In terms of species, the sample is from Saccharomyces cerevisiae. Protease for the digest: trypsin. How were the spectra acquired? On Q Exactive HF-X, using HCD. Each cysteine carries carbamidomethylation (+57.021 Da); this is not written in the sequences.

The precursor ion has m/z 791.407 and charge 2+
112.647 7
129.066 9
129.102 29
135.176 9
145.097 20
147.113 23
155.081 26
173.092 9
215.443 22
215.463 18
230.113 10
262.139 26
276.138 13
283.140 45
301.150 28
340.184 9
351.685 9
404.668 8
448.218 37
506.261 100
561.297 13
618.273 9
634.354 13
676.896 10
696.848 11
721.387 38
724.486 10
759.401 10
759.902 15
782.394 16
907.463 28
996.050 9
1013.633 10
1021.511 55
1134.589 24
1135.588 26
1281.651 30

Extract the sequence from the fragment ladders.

For the precursor at m/z 791.407 in charge state 2+, the neutral mass is 1580.799 Da.

y-ion ladder, read starting at the C-terminus, from H2O plus a proton (19.018):
y1 147.113: +128.095 = K
y2 262.139: +115.026 = D
y4 506.261: +244.122 = perhaps F + P, or L/I + M (order unknown)
y5 634.354: +128.093 = K
y6 721.387: +87.033 = S
y7 907.463: +186.076 = W
y8 1021.511: +114.048 = N
y9 1134.589: +113.078 = L/I
y10 1281.651: +147.062 = F
Subtracting the last y ion from MH+: 300.16 = a gap of unknown composition

b series, read from the N-terminus, beginning at a proton (1.007):
b2 173.092: +172.085 = perhaps A + T (order unknown)
b3 301.150: +128.058 = Q
b4 448.218: +147.068 = F
b5 561.297: +113.079 = L/I

So far the sequence reads [172.085 Da]QFLNWSK[244.122 Da]DK, with masses in place of the unread parts. Leu and Ile weigh the same, so both are written L.

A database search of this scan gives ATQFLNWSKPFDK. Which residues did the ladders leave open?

The gap of 172.085 is AT, calculated 172.085.
The gap of 244.122 is PF, calculated 244.121.
Peptide mass: 1580.799 Da (calculated).

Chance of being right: 0.99
Assigned peaks: 506.261 [y4], 1021.511 [y8], 283.140 [b3-18], 721.387 [y6], 448.218 [b4], 1281.651 [y10], 129.102 [y1-18], 907.463 [y7], 301.150 [b3], 1135.588 [y9 13C], 262.139 [y2], 155.081 [b2-18], 1134.589 [y9], 147.113 [y1], 145.097 [a2], 782.394 [precursor-18^2], 561.297 [b5], 634.354 [y5], 696.848 [y11-17^2], 230.113 [internal TQ], 173.092 [b2]